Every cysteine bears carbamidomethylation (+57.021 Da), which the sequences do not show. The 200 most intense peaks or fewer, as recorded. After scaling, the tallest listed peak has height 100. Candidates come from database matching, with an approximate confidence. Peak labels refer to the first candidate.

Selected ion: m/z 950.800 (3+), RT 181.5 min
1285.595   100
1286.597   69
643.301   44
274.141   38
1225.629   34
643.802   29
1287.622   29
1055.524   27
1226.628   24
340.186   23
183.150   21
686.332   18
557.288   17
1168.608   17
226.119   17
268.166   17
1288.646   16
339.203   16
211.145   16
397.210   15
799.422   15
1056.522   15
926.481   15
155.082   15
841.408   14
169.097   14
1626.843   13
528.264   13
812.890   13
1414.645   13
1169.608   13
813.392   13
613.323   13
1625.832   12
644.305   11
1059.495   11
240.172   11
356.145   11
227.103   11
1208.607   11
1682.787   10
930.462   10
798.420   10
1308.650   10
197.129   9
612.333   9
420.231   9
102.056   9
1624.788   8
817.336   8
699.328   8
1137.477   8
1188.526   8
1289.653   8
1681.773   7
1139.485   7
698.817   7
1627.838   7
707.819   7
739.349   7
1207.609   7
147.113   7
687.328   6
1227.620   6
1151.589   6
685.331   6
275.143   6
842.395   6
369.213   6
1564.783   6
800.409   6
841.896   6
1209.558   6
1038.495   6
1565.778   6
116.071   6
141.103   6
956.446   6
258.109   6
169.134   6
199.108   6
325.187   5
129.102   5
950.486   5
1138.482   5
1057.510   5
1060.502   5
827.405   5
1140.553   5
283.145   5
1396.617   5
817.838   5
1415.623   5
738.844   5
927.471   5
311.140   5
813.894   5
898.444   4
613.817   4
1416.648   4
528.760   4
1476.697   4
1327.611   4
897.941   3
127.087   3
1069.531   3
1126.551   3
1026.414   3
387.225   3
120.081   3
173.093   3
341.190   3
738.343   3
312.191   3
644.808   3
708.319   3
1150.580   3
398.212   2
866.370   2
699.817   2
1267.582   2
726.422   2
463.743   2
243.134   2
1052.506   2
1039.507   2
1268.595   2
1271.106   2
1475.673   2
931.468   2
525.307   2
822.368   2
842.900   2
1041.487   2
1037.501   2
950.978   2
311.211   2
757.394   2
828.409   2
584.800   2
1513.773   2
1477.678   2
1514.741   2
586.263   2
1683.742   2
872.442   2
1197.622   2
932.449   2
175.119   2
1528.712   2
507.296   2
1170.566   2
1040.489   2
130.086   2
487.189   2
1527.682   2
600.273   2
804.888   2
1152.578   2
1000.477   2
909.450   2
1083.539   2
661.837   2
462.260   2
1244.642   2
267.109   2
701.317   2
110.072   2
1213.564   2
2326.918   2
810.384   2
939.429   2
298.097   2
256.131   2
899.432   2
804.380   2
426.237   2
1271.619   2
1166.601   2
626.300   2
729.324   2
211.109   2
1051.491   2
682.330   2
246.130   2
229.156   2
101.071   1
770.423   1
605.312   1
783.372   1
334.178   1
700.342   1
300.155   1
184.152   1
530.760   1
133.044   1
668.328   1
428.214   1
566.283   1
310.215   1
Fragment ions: y1+ +K at 147.113; y3+ +CL at 420.231; y4+ +H at 557.288; y5+ +E at 686.332; y6+ +I at 799.422; y7+ +M at 930.462; y8+ +E at 1059.495; y9+ +E at 1188.526; y10+ +P at 1285.595; y10++ at 643.301; y11+ +E at 1414.645; y11++ at 707.819; y13+ +PL at 1624.788; y13++ at 812.890; y14+ +G at 1681.773; y14++ at 841.408; y15++ +L at 897.941; y20++ at 1213.564; b2+ +VP at 197.129; b3+ +L at 310.215; b5+ +NT at 525.307; b6+ +C at 685.331; b7+ +L at 798.420; b8+ +Q at 926.481; b9+ +E at 1055.524; b10+ +L at 1168.608; b11+ +G at 1225.629; b14+ +PLE at 1564.783; y1-H2O+ at 129.102; y1-NH3+ at 130.086; y5-H2O+ at 668.328; y8-H2O+ at 1041.487; y9-NH3++ at 586.263; y10-H2O+ at 1267.582; y11-H2O+ at 1396.617; y11-H2O++ at 698.817; y13-NH3++ at 804.380; b5-H2O+ at 507.296; b8-NH3+ at 909.450; b9-H2O+ at 1037.501; b9-NH3+ at 1038.495; b10-H2O+ at 1150.580; b10-NH3+ at 1151.589; b11-H2O+ at 1207.609; b11-NH3+ at 1208.607; a2+ at 169.134; a7+ at 770.423; int. GP-CO at 127.087; int. GP at 155.082; int. PL-CO at 183.150; int. EP-CO at 199.108; int. PL at 211.145; int. EP at 227.103; int. EL at 243.134; int. QE at 258.109; int. EH at 267.109; int. LGP at 268.166; int. HC at 298.097; int. ELG at 300.155; int. PLN at 325.187; int. PLE at 340.186; int. EPE at 356.145; int. ELGP at 397.210; int. PLNT at 426.237; int. QELG at 428.214; int. PEEM at 487.189; int. PLEPE at 566.283; int. PEEMI at 600.273; Imm-Q at 101.071; Imm-E at 102.056; Imm-H at 110.072; Imm-C(cam) at 133.044; int. PL-CO M+1 at 184.152; int. PLE M+1 at 341.190; int. ELGP M+1 at 398.212; y10++ M+1 at 643.802; y10++ M+2 at 644.305; y10++ M+3 at 644.808; y11++ M+1 at 708.319; y13-NH3++ M+1 at 804.888; y13++ M+1 at 813.392; y13++ M+2 at 813.894; y15++ M+1 at 898.444; y7+ M+1 at 931.468; b9-NH3+ M+1 at 1039.507; b9+ M+1 at 1056.522; y8+ M+1 at 1060.502; b10+ M+1 at 1169.608; b11+ M+1 at 1226.628; b11+ M+2 at 1227.620; y10-H2O+ M+1 at 1268.595; y10+ M+1 at 1286.597; b14+ M+1 at 1565.778; y14+ M+1 at 1682.787
Best candidate: VPLNTCLQELGPLEPEEMIEHCLK at M+1
Conf.: 90%
Matched intensity: 64%
Backbone bonds with an ion: 20 of 23
From protein: Sister chromatid cohesion protein DCC1 (DSCC1, Q9BVC3)

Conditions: The sample is from Homo sapiens. Conditions of this sample: material: cell line. Cleavage enzyme: trypsin. Spectra were acquired by HCD fragmentation.